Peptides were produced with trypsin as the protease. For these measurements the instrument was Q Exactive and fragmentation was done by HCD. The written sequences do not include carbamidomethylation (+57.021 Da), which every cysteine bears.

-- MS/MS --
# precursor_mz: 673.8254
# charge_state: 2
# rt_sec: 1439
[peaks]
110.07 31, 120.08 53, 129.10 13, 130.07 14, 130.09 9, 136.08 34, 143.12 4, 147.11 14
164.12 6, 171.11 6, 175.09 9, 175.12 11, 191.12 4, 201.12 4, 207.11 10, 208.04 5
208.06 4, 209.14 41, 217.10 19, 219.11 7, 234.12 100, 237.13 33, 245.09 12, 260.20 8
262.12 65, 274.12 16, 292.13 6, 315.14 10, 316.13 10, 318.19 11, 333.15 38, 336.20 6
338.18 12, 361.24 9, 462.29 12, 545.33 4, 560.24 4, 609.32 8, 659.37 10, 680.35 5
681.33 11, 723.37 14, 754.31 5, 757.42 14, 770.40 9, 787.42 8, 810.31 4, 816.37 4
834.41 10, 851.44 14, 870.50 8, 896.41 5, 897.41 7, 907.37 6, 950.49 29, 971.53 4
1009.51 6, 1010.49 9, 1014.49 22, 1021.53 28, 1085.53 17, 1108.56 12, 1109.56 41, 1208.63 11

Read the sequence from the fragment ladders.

The neutral mass is 1345.636 Da for the 2+ precursor at m/z 673.8254.

Start at 19.018 (water plus a proton) and follow the y series from the C-terminus:
y1 147.11: +128.09 = K
y2 260.20: +113.09 = L/I
y3 361.24: +101.04 = T
y4 462.29: +101.05 = T
y5 609.32: +147.03 = M(+15.99)
y6 723.37: +114.05 = N
y8 1014.49: +291.12 = a gap consistent with Q + Y
y9 1085.53: +71.04 = A
Going from the last y ion to the whole peptide (MH+): 261.11 = a gap consistent with F + N

The b ions, taken from the N-terminus, build up from a proton (1.007):
b2 262.12: +261.11 = a gap consistent with F + N
b3 333.15: +71.03 = A

So far the sequence reads (261.11 Da)A(291.12 Da)NM(ox)TTLK, with masses in place of the unread parts. Each L may be isoleucine.

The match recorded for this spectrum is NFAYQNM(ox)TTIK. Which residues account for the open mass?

The gap of 261.11 is NF, calculated 261.111.
The gap of 291.12 is YQ, calculated 291.122.
The peptide's calculated mass is 1345.634 Da.

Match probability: 99%
Interpreted peaks: 147.11 (y1) | 260.20 (y2) | 361.24 (y3) | 462.29 (y4) | 609.32 (y5) | 723.37 (y6) | 1014.49 (y8) | 1085.53 (y9) | 262.12 (b2) | 333.15 (b3) | 129.10 (y1-18) | 130.09 (y1-17) | 545.33 (y5-64) | 659.37 (y6-64) | 834.41 (y7-17) | 950.49 (y8-64) | 1021.53 (y9-64) | 245.09 (b2-17) | 315.14 (b3-18) | 316.13 (b3-17) | 234.12 (a2) | 191.12 (internal FA-28) | 219.11 (internal FA) | 292.13 (internal YQ) | 120.08 (imm. F) | 136.08 (imm. Y)